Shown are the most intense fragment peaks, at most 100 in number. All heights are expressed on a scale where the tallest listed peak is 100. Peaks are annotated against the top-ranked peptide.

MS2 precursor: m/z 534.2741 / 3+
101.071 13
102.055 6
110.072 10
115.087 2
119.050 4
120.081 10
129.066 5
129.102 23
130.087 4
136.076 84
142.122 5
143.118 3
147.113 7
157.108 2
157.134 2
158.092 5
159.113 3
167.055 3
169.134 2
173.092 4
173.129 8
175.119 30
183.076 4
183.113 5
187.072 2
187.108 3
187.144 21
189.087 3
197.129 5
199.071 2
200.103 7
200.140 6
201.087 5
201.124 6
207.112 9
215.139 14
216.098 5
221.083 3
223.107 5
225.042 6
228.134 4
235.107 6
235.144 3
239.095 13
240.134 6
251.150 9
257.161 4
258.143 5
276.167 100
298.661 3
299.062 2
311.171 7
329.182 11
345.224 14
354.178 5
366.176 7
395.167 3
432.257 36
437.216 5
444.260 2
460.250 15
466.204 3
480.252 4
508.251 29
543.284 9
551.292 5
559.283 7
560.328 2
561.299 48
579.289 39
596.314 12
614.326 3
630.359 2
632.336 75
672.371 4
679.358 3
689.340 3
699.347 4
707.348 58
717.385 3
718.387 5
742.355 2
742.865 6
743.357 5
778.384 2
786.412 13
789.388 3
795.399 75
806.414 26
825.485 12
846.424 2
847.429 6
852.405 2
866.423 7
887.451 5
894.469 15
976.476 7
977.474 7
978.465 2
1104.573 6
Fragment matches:
175.119  y1 +R
345.224  y3 +AV
432.257  y4 +S
561.299  y5 +E
632.336  y6 +A
795.399  y7 +Y
894.469  y8 +V
251.150  b2 +LH
366.176  b3 +D
437.216  b4 +A
508.251  b5 +A
579.289  b6 +A
707.348  b7 +Q
354.178  b7++
806.414  b8 +V
157.108  y1-H2O
158.092  y1-NH3
257.161  y2-NH3
543.284  y5-H2O
614.326  y6-H2O
689.340  b7-H2O
789.388  b8-NH3
551.292  a6
173.092  int AE-CO
183.076  int AE-H2O
187.072  int DA
200.103  int AQ
200.140  int QV-CO
201.087  int AE
207.112  int YA-CO
228.134  int QV
235.107  int YA
240.134  int SAV-H2O
258.143  int SAV
395.167  int HDAA
101.071  imm. Q
102.055  imm. E
110.072  imm. H
136.076  imm. Y
Top candidate: LHDAAAQVYAESAVR
Assignment confidence: 99%
Modifications: none
Molecular formula: C69H109N21O23
Monoisotopic mass: 1599.8005 Da
Explained intensity: 60%
Backbone bonds with an ion: 12 of 14
From protein: Uncharacterized protein (Tb10.61.2220, Q388F3)
Species: Trypanosoma brucei
Neutral mass: 1599.800 Da

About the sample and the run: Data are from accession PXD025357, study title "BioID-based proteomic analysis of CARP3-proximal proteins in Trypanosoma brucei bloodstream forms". Biological source: Trypanosoma brucei. The sample: material: cells; time: bloodstream form. Protein cleavage by trypsin. Data acquired on Q Exactive. The software merged each recognised isotope cluster into one peak at charge 1.